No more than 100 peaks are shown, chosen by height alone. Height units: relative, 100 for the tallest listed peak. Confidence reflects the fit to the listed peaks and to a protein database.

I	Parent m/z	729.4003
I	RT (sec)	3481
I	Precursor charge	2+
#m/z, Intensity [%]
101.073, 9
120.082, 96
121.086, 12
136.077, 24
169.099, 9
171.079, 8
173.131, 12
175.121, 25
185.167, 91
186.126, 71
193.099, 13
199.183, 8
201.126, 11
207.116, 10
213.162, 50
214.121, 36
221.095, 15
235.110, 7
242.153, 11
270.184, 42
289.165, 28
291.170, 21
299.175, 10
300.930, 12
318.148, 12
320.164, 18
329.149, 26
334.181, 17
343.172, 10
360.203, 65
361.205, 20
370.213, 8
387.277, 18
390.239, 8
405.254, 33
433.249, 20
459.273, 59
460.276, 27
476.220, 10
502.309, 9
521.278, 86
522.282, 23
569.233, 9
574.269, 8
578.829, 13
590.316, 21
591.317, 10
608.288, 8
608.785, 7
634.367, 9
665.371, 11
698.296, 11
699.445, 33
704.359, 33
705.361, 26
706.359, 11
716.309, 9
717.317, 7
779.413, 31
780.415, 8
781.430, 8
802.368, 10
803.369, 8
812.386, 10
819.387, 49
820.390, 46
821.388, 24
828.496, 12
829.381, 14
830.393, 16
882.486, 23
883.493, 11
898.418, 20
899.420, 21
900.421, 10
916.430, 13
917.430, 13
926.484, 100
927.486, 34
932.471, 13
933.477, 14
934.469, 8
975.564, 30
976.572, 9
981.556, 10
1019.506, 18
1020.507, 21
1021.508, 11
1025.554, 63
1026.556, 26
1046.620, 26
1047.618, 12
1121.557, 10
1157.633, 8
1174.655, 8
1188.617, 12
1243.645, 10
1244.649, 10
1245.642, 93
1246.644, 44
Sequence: VLGYVFNYDLVR
Confidence: secure, 99%
Competing matches: nothing close
Chemical formula: C70H104N16O18
Calculated monoisotopic mass: 1456.7715 Da
Share of listed intensity explained: 39%
Bond coverage: 9 of 11
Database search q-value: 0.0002
Residues the ladder does not order: V1-L2, L10-V11
Peak identities:
Imm-F 120.082
Imm-F isotope 121.086
Imm-Y 136.077
y1 175.121
a2 185.167
b2 213.162
b3 270.184
int GYV 320.164
int LGY 334.181
y3 387.277
a4 405.254
b4 433.249
y4 502.309
y5 665.371
y6 779.413
y6 isotope 780.415
y7 926.484
y7 isotope 927.486
y8 1025.554
y8 isotope 1026.556
y9 1188.617
y10 1245.642
y10 isotope 1246.644
Further peaks fit a co-eluting peptide: LGIQAFEPVLVSGK/2 at m/z 729.43, with y3 291.170, y4 390.239, y7 699.445, y8 828.496, y9 975.564, y11 1174.655

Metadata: Sample details: material: bacterial cells; medium: meat simulation medium; time: exponential growth phase. The enzyme used for digestion was trypsin. Fragmentation: HCD; instrument: Q Exactive HF-X.